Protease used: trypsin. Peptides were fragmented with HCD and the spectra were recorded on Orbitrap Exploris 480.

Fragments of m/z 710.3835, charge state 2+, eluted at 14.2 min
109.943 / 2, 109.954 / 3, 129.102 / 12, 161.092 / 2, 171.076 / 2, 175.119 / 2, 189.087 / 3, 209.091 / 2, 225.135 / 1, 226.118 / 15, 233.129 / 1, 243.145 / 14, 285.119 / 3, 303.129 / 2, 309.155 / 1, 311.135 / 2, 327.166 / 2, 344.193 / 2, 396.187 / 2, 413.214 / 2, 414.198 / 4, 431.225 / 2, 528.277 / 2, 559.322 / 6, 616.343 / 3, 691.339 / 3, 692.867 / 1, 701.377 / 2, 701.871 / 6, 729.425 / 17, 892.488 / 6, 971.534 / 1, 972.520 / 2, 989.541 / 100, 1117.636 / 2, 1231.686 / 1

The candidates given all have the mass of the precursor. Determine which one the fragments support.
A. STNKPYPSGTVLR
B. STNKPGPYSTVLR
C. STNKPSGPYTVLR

Answer A: STNKPYPSGTVLR.

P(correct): 99%
Fragment assignments: 161.09 = a2, 171.08 = b2-H2O, 175.12 = y1, 189.09 = b2, 243.15 = internal-NK, 285.12 = b3-H2O, 303.13 = b3, 344.19 = internal-TNK, 413.21 = b4-H2O, 414.20 = b4-NH3, 431.23 = b4, 528.28 = b5, 559.32 = y10++, 616.34 = y11++, 691.34 = b6, 701.38 = parent-H2O++, 701.87 = parent-NH3++, 729.43 = y7, 892.49 = y8, 971.53 = y9-H2O, 972.52 = y9-NH3, 989.54 = y9, 1117.64 = y10, 1231.69 = y11